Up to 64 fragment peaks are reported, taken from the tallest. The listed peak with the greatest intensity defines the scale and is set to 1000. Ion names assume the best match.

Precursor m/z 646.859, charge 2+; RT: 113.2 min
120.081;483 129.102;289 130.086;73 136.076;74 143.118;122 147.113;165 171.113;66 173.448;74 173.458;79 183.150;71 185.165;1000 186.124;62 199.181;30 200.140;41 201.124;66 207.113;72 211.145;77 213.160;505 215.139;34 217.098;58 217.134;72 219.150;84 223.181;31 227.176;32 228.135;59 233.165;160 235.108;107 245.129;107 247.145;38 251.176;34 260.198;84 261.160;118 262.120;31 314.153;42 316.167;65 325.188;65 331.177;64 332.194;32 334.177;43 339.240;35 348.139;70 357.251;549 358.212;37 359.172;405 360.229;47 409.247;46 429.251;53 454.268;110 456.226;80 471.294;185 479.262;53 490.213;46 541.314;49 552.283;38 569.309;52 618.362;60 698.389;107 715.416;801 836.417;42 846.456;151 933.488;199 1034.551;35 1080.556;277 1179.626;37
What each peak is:
Imm-F	120.081
y1-18	129.102
y1-17	130.086
y1	147.113
PL-28 internal	183.150
a2	185.165
FS-28 internal	207.113
PL internal	211.145
b2	213.160
FS-18 internal	217.098
PF-28 internal	217.134
VF-28 internal	219.150
FS internal	235.108
PF internal	245.129
VF internal	247.145
y2	260.198
FN internal	262.120
VFS-18 internal	316.167
NPL internal	325.188
VFS internal	334.177
y3-18	339.240
y3	357.251
y6^2	358.212
PFN internal	359.172
b3	360.229
b4-18	429.251
y4-17	454.268
PFNP internal	456.226
y4	471.294
MPFN internal	490.213
PFNPL internal	569.309
y5	618.362
y6-17	698.389
y6	715.416
y7	846.456
y8	933.488
y9	1080.556
y10	1179.626
Sequence: IVFSMPFNPLK
Chance of being right: 99%
Chemical formula: C63H97N13O14S; Calculated mass: 1291.6999 Da; Share of listed intensity explained: 81%; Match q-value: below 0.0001; Precursor neutral mass: 1291.703 Da

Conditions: Species sampled: Fusobacterium nucleatum subsp. nucleatum ATCC 23726. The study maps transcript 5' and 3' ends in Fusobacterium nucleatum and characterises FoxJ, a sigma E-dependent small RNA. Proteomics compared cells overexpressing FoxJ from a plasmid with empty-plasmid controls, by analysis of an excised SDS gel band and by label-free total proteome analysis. Experimental condition: strain: ATCC 23726; material: cells; genome: NZ_CP028109.1. The peptides result from digestion with trypsin. Tandem mass spectra were obtained on Orbitrap Fusion by means of HCD fragmentation.